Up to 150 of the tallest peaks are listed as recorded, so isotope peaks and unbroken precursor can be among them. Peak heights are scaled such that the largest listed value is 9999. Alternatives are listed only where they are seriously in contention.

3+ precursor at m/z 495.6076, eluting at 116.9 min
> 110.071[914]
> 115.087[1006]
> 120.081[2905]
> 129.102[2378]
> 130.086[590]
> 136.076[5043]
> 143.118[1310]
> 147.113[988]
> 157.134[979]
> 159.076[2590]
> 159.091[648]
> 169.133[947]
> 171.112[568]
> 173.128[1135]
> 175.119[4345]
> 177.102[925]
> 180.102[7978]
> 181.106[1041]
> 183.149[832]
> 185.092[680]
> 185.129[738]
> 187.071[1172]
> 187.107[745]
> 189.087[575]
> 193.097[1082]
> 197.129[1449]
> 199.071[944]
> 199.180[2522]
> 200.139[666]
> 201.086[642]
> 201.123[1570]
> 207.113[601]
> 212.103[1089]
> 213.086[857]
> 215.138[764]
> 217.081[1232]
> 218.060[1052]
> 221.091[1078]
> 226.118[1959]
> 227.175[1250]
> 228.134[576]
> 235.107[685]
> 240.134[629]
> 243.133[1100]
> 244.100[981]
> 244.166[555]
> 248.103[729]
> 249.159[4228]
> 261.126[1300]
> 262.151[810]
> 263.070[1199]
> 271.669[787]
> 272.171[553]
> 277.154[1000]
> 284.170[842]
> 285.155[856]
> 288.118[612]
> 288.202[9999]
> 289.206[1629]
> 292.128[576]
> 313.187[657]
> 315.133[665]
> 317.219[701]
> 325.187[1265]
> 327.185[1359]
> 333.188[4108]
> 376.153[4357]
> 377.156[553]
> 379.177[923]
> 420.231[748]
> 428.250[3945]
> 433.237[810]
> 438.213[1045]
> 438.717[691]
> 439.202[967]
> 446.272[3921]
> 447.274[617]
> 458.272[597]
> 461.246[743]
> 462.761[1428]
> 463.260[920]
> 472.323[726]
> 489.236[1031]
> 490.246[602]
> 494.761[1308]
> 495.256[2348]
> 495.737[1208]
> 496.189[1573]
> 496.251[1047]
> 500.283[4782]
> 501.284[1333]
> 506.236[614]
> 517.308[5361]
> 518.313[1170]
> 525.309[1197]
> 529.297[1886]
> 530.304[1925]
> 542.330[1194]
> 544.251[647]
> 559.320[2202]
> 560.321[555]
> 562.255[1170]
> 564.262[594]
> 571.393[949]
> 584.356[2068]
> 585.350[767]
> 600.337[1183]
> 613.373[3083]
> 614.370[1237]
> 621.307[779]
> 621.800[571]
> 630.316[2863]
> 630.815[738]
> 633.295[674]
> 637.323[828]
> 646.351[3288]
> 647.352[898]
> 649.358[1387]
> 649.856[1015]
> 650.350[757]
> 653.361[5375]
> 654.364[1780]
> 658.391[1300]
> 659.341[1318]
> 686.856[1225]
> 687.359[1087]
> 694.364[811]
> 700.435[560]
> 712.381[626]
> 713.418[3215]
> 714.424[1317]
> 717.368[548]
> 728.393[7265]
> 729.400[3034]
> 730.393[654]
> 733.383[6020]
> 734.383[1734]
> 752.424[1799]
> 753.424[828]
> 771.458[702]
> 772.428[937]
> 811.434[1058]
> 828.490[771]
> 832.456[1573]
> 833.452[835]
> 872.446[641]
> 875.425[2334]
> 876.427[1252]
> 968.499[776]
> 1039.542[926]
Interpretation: KGELPQVSEALASR (99%)
Mods: none
Monoisotopic mass: 1483.7995 Da
Precursor mass error: +1.0 ppm
Share of listed intensity explained: 26%
Bond coverage: 9 of 13
Observed mass: 1483.801 Da
Identified fragments:
175.119  y1
262.151  y2
333.188  y3
446.272  y4
517.308  y5
646.351  y6
733.383  y7
832.456  y8
428.250  b4
653.361  b6
327.185  b6 2+
752.424  b7
420.231  b8 2+
968.499  b9
1039.542  b10
500.283  y5-NH3
288.118  int(SEA)
325.187  int(PQV)
447.274  y4 13C
501.284  y5-NH3 13C
518.313  y5 13C
647.352  y6 13C
654.364  b6 13C
734.383  y7 13C
753.424  b7 13C
833.452  y8 13C
Another precursor seems to contribute: IM(+15.99)DLPDLR, 2+, precursor 494.76. Ions: b2 261.126, y2 288.202, b3 376.153, b4 489.236, y6 728.393, y7 875.425

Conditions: The sample: organism: Synechococcus; treatment: cyanophage infection. The protein sample was treated with trypsin for digestion. Peptides were fragmented with HCD and the spectra were recorded on Q Exactive.